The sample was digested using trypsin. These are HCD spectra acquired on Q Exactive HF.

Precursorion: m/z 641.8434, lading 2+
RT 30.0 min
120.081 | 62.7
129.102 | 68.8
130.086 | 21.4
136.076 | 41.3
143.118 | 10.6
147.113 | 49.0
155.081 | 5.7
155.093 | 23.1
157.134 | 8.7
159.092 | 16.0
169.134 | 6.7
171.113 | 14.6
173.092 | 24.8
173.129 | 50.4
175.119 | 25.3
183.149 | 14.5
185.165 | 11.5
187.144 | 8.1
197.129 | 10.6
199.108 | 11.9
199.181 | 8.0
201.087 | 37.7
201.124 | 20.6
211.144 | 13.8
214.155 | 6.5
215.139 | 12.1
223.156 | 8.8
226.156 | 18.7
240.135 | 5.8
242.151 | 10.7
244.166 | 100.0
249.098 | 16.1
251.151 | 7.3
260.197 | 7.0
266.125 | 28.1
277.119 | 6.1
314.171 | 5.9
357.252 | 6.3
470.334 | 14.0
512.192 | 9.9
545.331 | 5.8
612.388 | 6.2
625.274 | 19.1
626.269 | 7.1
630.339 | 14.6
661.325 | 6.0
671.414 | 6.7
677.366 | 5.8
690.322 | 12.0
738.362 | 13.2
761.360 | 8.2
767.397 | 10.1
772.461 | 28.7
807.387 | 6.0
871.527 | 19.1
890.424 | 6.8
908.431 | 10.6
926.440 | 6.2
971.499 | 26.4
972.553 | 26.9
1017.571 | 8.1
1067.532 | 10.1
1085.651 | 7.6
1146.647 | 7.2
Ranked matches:
1. HQMDILSTLPK | high
Mods: none | Elemental formula: C56H95N15O17S | Intensity explained: 35% | Precursor neutral mass: 1281.672 Da | Stretches of unproven order: H1-Q2, M3-D4, S7-T8
Ions assigned: 147.113 (y1), 244.166 (y2), 357.252 (y3), 545.331 (y5), 1017.571 (y9), 266.125 (b2), 512.192 (b4), 625.274 (b5), 738.362 (b6), 926.440 (b8), 129.102 (y1-H2O), 130.086 (y1-NH3), 226.156 (y2-H2O), 249.098 (b2-NH3), 807.387 (b7-H2O), 908.431 (b8-H2O)